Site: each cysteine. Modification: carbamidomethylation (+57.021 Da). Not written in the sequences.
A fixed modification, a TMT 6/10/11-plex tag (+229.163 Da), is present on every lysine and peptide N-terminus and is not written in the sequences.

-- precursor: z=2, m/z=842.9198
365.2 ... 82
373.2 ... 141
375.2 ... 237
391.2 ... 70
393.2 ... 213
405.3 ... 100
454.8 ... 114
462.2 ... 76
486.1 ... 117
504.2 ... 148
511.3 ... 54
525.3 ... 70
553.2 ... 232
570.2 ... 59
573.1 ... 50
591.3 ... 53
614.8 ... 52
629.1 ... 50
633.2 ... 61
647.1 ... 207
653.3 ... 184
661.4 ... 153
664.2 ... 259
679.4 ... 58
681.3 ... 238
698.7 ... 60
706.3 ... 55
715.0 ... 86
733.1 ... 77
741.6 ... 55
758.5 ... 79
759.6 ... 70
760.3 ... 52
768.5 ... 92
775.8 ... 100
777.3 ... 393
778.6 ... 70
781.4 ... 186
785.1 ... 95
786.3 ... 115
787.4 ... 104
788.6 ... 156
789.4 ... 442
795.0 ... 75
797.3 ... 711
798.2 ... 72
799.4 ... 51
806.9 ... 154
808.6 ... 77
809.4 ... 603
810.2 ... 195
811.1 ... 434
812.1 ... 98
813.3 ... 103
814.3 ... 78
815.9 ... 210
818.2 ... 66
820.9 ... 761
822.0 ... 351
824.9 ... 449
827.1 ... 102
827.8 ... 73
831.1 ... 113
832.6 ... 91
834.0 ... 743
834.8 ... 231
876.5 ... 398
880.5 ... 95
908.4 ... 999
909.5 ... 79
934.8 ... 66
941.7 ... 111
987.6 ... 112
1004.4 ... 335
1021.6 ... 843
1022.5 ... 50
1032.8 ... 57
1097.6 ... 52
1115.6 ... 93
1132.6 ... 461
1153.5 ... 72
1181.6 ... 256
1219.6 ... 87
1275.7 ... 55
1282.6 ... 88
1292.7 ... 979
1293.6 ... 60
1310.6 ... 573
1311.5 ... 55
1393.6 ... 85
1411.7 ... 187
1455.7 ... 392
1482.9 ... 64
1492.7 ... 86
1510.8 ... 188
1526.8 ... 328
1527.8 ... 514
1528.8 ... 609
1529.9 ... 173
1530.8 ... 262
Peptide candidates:
1. YCQQVLCETVR - 99%
Mods: only the fixed ones | Molecular formula: C68[13C]4H118N19[15N]O22S2 | Calculated monoisotopic mass: 1683.8276 Da | Precursor error: -1.5 ppm | Source protein: Cytochrome P450 20A1 (Cyp20a1, Q6P7D4) | Precursor neutral mass: 1683.825 Da
Labelled peaks:
365.2  a1
375.2  y3
393.2  b1
504.2  y4
525.3  a2
553.2  b2
647.1  y10++
653.3  a3
664.2  y5 or b3-NH3
681.3  b3
760.3  y6-NH3
777.3  y6
781.4  a4
809.4  b4
810.2  b4 M+1
834.0  precursor-H2O++
876.5  y7
880.5  a5
908.4  b5
909.5  b5 M+1
1004.4  y8
1021.6  b6
1022.5  b6 M+1
1132.6  y9
1153.5  a7
1181.6  b7
1282.6  a8
1292.7  y10
1310.6  b8
1311.5  b8 M+1
1393.6  b9-H2O
1411.7  b9
1492.7  b10-H2O
1510.8  b10

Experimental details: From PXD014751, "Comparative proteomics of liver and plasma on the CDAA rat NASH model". Sample species: Rattus norvegicus. The sample: strain: Han Wistar (RjHan:WI); time: 12 weeks on diet; diet: CDAA and CSAA animals mixed in one TMT plex. The proteins underwent trypsin digestion. MS/MS on Orbitrap Fusion Lumos, fragmentation by CID. Fragment tolerance: 0.5 m/z.